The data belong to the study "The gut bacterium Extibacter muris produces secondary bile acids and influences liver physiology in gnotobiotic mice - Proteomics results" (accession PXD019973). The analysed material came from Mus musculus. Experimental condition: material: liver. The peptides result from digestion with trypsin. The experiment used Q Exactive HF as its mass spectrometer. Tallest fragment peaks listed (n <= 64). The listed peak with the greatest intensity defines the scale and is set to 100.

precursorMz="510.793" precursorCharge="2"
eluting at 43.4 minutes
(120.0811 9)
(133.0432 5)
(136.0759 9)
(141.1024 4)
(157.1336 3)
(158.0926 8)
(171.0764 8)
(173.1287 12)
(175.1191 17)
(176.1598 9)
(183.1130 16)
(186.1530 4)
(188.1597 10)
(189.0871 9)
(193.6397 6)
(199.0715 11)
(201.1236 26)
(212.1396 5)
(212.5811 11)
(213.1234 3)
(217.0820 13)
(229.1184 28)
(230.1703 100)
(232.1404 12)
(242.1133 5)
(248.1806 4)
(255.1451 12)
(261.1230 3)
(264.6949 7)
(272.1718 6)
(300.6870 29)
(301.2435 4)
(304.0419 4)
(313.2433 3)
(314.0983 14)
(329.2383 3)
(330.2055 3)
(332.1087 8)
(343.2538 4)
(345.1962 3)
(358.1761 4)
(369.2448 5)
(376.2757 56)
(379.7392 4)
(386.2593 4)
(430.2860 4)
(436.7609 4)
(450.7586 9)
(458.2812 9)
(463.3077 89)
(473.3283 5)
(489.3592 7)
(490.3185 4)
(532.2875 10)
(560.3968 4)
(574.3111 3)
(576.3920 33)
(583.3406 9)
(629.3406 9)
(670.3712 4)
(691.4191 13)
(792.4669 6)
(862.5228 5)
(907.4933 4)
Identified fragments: 376.2757 (y1 +K[TMT6plex]) | 463.3077 (y2 +S) | 576.3920 (y3 +L) | 691.4191 (y4 +D) | 792.4669 (y5 +T) | 907.4933 (y6 +D) | 229.1184 (b2 +ID) | 201.1236 (a2) | 314.0983 (internal-DTD-H2O) | 332.1087 (internal-DTD) | 230.1703 (tag ion)
Possible peptides:
1. IDTDLSK[TMT6plex] (confidence 99%)
Modifications: a TMT 6/10/11-plex tag on K7
Theoretical neutral mass: 1019.5702 Da
Bonds covered: 6 of 6
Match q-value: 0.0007
Source protein: Succinate dehydrogenase [ubiquinone] iron-sulfur subunit, mitochondrial (Sdhb, Q9CQA3)
Protein positions: 119-125